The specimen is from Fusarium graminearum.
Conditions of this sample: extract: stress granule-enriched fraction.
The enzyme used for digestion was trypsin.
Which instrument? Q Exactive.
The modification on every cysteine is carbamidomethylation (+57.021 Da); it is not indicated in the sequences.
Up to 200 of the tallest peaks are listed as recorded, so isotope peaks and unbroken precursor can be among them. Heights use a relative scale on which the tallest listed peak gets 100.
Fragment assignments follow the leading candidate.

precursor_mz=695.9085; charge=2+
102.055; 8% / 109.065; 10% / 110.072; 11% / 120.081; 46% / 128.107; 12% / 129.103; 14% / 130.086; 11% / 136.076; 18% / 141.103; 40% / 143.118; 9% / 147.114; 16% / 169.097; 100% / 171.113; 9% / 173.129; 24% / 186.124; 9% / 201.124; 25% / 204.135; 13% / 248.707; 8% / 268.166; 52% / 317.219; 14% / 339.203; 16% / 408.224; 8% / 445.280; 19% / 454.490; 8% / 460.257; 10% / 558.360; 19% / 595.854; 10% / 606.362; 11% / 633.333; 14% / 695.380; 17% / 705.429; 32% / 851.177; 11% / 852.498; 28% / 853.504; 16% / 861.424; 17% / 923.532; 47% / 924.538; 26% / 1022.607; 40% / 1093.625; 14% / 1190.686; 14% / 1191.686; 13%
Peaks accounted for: y(1) +K (147.114); y(2) +G (204.135); y(3) +L (317.219); y(5) +GA (445.280); y(6) +L (558.360); y(7) +F (705.429); y(8) +F (852.498); y(9) +A (923.532); y(10) +V (1022.607); y(11) +A (1093.625); y(12) +P (1190.686); y(12) 2+ (595.854); b(2) +VT (201.124); y(1)-H2O (129.103); y(1)-NH3 (130.086); y(2)-H2O (186.124); a(2) (173.129); internal PA-CO (141.103); internal AV-CO (143.118); internal PA (169.097); internal AV (171.113); internal PAV (268.166); internal PAVA (339.203); immonium F (120.081); y(8) 13C (853.504); y(9) 13C (924.538); y(12) 13C (1191.686)
Interpretation: VTPAVAFFLGALGK (high, 99%)
Modified residues: none | Formula: C68H107N15O16 | Precursor error: +0.3 ppm | Matched intensity: 80% | Cleavages seen: 11 of 13 | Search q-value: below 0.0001